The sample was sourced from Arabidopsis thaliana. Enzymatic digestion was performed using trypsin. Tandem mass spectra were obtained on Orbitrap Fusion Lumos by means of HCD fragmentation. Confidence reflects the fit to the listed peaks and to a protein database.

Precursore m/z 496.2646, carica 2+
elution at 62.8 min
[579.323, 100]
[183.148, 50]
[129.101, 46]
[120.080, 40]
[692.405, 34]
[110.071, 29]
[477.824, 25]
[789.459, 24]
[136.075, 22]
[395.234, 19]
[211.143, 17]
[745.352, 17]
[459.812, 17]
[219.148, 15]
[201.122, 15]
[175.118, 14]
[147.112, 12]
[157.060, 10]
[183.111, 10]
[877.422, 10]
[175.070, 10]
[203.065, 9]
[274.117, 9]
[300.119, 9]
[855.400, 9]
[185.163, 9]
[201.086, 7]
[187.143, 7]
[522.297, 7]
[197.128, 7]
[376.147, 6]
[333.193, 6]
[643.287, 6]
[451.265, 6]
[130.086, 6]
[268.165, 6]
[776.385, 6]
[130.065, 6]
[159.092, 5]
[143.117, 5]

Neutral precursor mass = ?
990.515 Da, calculated as (m/z − 1.00728) × 2.

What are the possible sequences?
SDPIGALYR, 0.99

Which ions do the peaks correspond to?
175.118 (y1) | 451.265 (y3) | 522.297 (y4) | 579.323 (y5) | 692.405 (y6) | 789.459 (y7) | 395.234 (y7²⁺) | 203.065 (b2) | 300.119 (b3) | 175.070 (a2) | 268.165 (int. PIG) | 136.075 (imm(Y))

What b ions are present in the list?
b2 and b3.

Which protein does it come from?
Protodermal factor 1 (PDF1, Q9S728), residues 243 to 251; number of other genes with the same peptide: 1.

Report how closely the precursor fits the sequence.
Compared with the calculated m/z (496.2640), the error amounts to +1.2 ppm.

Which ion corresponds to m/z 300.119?
That's b3 at m/z 300.119, in other words the first 3 residues (SDP), charge 1+.